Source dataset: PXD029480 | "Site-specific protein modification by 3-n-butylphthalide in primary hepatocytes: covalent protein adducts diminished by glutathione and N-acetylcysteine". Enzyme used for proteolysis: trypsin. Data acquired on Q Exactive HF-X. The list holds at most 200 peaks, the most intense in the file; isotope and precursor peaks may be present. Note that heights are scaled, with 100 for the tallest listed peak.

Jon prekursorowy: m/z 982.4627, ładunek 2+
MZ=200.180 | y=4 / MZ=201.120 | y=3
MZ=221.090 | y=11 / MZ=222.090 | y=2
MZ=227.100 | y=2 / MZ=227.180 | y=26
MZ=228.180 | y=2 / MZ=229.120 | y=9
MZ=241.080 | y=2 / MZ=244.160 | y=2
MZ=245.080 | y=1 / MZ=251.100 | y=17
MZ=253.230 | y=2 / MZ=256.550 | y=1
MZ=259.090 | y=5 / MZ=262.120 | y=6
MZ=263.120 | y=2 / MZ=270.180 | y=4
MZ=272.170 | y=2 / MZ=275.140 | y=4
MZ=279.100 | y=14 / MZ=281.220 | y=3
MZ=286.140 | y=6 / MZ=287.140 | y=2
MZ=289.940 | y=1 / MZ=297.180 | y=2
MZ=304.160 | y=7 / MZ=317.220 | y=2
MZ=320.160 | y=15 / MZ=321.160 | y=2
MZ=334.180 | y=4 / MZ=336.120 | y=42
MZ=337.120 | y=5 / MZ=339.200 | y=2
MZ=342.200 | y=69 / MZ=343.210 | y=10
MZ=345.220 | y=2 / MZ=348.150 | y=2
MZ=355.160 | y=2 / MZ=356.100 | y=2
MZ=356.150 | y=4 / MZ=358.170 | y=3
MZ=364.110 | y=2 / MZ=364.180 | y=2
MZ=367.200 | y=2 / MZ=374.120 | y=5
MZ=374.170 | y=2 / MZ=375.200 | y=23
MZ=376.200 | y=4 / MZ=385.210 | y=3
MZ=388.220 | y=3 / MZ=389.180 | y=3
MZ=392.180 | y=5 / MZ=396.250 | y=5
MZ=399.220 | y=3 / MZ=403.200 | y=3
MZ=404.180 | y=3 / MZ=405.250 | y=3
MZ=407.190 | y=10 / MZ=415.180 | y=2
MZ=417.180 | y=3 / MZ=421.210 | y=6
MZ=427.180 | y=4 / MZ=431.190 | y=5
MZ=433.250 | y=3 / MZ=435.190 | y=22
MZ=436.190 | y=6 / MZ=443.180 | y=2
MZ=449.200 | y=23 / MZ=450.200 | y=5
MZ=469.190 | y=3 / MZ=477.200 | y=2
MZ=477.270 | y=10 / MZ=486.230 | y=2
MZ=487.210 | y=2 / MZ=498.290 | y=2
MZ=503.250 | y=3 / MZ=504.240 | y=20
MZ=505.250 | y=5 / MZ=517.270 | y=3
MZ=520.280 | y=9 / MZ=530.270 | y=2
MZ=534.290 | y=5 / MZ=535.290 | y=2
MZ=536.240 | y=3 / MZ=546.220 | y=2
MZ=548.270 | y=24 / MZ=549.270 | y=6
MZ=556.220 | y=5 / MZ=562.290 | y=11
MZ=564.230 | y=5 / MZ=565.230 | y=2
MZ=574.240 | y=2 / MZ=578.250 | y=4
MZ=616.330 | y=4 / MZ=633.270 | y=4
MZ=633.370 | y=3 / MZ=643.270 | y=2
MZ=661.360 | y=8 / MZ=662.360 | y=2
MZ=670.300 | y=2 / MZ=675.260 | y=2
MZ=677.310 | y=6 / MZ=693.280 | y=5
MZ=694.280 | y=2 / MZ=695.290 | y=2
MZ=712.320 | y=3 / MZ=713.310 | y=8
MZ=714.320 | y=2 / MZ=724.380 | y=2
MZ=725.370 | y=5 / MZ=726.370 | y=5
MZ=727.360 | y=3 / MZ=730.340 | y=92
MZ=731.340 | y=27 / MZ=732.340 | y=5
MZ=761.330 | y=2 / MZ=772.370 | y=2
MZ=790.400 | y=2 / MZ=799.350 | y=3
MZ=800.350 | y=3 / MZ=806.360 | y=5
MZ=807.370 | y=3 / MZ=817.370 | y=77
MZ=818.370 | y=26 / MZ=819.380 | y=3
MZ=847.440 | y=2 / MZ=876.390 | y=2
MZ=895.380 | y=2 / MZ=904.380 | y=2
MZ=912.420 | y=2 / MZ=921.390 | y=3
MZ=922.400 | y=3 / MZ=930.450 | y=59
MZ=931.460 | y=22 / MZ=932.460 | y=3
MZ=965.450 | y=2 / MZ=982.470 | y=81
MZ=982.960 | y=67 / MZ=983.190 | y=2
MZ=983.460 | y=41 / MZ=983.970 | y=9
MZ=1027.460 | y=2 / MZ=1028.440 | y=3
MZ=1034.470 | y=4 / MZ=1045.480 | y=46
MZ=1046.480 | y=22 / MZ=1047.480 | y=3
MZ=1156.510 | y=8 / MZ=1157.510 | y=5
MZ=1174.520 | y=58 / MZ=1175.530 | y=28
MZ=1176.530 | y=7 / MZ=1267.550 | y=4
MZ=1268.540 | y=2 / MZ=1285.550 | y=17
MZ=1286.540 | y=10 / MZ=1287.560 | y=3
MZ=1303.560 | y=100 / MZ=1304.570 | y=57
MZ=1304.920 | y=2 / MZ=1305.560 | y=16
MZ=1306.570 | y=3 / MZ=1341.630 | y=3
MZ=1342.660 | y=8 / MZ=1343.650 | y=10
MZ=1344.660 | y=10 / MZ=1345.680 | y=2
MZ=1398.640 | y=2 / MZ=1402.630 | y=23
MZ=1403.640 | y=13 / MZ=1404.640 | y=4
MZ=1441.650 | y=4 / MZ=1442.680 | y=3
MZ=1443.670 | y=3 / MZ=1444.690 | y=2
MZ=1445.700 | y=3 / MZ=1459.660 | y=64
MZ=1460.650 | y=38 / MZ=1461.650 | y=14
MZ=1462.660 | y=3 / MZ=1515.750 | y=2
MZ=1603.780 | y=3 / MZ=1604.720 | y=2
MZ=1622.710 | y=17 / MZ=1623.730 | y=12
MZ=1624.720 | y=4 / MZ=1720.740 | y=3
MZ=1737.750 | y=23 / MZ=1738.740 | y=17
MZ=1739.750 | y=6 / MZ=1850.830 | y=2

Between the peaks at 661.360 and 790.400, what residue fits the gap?
Difference 129.040, in line with glutamate (E) (residue mass 129.043).

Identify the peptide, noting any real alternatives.
ILDYGVEEDLSPEEAER
Match probability: 99%
Not ruled out: none

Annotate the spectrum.
304.160,y2
375.200,y3
504.240,y4
730.340,y6
817.370,y7
930.450,y8
1045.480,y9
1174.520,y10
1303.560,y11
1402.630,y12
1459.660,y13
1622.710,y14
1737.750,y15
1850.830,y16
227.180,b2
342.200,b3
562.290,b5
661.360,b6
790.400,b7
1034.470,b9
358.170,y3-NH3
486.230,y4-H2O
487.210,y4-NH3
712.320,y6-H2O
713.310,y6-NH3
799.350,y7-H2O
1027.460,y9-H2O
1028.440,y9-NH3
1156.510,y10-H2O
1285.550,y11-H2O
643.270,y11-H2O 2+
1441.650,y13-H2O
1604.720,y14-H2O
1720.740,y15-NH3
1442.680,b13-H2O
534.290,a5
221.090,YG internal
229.120,LD internal
241.080,EE-H2O internal
259.090,EE internal
279.100,DY internal
286.140,GVE internal
320.160,YGV internal
336.120,DYG internal
374.120,EED internal
392.180,LDY internal
415.180,GVEE internal
427.180,PEEA internal
435.190,DYGV internal
443.180,SPEE internal
449.200,LDYG internal
321.160,YGV internal isotope
337.120,DYG internal isotope
376.200,y3 isotope
436.190,DYGV internal isotope
450.200,LDYG internal isotope
535.290,a5 isotope
662.360,b6 isotope
714.320,y6-NH3 isotope
731.340,y6 isotope
732.340,y6 2nd isotope
800.350,y7-H2O isotope
818.370,y7 isotope
819.380,y7 2nd isotope
931.460,y8 isotope
932.460,y8 2nd isotope
1046.480,y9 isotope
1047.480,y9 2nd isotope
1157.510,y10-H2O isotope
1175.530,y10 isotope
1176.530,y10 2nd isotope
1304.570,y11 isotope
1403.640,y12 isotope
1404.640,y12 2nd isotope
1738.740,y15 isotope
1739.750,y15 2nd isotope

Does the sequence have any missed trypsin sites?
None present.